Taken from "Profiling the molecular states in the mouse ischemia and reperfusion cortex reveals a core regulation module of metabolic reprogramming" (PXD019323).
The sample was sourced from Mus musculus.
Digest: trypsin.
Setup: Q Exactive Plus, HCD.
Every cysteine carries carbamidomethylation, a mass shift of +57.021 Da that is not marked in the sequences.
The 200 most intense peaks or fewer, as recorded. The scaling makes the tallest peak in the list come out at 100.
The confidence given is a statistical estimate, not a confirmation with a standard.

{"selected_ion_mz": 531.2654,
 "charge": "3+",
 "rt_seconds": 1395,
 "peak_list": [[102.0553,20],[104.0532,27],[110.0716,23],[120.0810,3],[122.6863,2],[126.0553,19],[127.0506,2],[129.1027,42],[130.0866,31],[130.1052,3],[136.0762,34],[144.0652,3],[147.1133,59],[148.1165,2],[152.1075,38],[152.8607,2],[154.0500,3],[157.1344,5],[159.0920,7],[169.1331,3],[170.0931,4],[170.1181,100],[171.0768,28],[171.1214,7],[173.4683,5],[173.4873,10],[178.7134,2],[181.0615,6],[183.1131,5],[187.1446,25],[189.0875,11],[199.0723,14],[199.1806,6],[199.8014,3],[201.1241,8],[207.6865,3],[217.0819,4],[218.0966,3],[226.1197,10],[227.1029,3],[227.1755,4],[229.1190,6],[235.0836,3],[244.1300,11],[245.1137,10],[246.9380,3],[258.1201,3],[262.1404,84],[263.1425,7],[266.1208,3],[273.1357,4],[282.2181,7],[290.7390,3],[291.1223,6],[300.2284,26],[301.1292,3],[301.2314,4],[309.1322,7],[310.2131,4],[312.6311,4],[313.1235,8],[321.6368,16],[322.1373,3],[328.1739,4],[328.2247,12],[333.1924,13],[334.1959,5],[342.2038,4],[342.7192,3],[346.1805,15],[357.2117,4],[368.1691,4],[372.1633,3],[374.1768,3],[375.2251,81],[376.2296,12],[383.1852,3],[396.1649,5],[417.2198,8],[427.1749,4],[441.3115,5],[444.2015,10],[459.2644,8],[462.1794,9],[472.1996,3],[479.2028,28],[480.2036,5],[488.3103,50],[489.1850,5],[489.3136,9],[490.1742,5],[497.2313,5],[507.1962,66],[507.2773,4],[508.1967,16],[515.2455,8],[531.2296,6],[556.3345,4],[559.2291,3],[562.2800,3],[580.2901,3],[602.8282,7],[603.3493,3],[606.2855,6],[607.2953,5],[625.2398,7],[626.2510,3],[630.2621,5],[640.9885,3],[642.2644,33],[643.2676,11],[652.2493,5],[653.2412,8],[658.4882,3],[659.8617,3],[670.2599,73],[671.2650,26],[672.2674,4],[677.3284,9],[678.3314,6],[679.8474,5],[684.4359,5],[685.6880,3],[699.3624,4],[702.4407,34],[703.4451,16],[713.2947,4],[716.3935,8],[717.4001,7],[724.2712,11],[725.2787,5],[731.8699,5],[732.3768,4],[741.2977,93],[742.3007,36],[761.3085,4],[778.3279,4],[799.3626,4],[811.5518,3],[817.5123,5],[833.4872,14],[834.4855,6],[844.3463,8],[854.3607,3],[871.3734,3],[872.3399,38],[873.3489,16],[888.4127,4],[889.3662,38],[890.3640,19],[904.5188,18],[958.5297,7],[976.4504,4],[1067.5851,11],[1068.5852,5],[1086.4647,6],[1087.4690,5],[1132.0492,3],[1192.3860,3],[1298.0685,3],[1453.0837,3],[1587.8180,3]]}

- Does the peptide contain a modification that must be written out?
  Yes. Modification(s): hydroxyisobutyrylation on K9.

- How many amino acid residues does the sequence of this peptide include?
  Length: 13 residues.

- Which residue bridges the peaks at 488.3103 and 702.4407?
  Gap of 214.1304 observed, consistent with residue mass 214.1317 for lysine (K) with hydroxyisobutyrylation.

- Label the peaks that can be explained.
  147.1133: y1 +K; 262.1404: y2 +D; 375.2251: y3 +L; 488.3103: y4 +I; 702.4407: y5 +K[+86.0368]; 833.4872: y6 +M; 904.5188: y7 +A; 1067.5851: y8 +Y; 602.8282: y9 2+ +H; 731.8699: y12 2+ +SGN; 217.0819: b2 +ES; 129.1027: y1-H2O; 130.0866: y1-NH3; 244.1300: y2-H2O; 245.1137: y2-NH3; 357.2117: y3-H2O; 684.4359: y5-H2O; 342.7192: y5-H2O 2+; 679.8474: y11-NH3 2+; 199.0723: b2-H2O; 507.1962: b5-H2O; 670.2599: b6-H2O; 741.2977: b7-H2O; 872.3399: b8-H2O; 1086.4647: b9-H2O; 102.0553: a1; 189.0875: a2; 199.1806: internal IL-CO; 201.1241: internal LD-CO; 227.1755: internal IL; 229.1190: internal LD; 273.1357: internal HY-CO; 300.2284: internal K[+86.0368]I-CO; 301.1292: internal HY; 309.1322: internal GNH; 328.2247: internal K[+86.0368]I; 342.2038: internal ILD; 346.1805: internal MK[+86.0368]; 396.1649: internal SGNH; 417.2198: internal AMK[+86.0368]; 441.3115: internal K[+86.0368]IL; 459.2644: internal MK[+86.0368]I; 556.3345: internal K[+86.0368]ILD; 104.0532: imm M; 110.0716: imm H; 136.0762: imm Y; 130.1052: y1-H2O isotope; 148.1165: y1 isotope; 263.1425: y2 isotope; 301.2314: internal K[+86.0368]I-CO isotope; 376.2296: y3 isotope; 489.3136: y4 isotope; 508.1967: b5-H2O isotope; 671.2650: b6-H2O isotope; 672.2674: b6-H2O 2nd isotope; 703.4451: y5 isotope; 732.3768: y12 2+ isotope; 742.3007: b7-H2O isotope; 834.4855: y6 isotope; 873.3489: b8-H2O isotope; 1068.5852: y8 isotope; 1087.4690: b9-H2O isotope

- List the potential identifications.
  * ESGNHYAMK[+86.0368]ILDK: strong, 90%